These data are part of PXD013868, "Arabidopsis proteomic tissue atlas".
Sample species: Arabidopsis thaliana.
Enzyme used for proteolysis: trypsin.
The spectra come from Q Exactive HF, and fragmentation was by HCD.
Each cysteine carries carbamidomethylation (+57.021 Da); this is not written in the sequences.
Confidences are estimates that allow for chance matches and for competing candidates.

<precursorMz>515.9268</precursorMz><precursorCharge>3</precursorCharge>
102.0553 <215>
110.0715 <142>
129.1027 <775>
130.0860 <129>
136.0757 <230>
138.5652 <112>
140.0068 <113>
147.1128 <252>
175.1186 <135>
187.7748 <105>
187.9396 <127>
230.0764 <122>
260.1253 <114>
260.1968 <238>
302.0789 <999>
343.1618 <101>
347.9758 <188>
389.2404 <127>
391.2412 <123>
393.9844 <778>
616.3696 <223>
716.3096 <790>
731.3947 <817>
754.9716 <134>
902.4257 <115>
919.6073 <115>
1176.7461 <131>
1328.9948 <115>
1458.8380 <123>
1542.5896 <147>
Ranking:
1. VKEDDEVDNLEIK (confident)
Mods: none
Precursor mass error: +1.0 ppm
Precursor neutral mass: 1544.759 Da
Ion assignments: 102.0553 (Imm-E); 129.1027 (y1-H2O); 130.0860 (y1-NH3); 147.1128 (y1); 260.1968 (y2); 343.1618 (internal-DNL); 389.2404 (y3); 616.3696 (y5); 716.3096 (b6); 731.3947 (y6)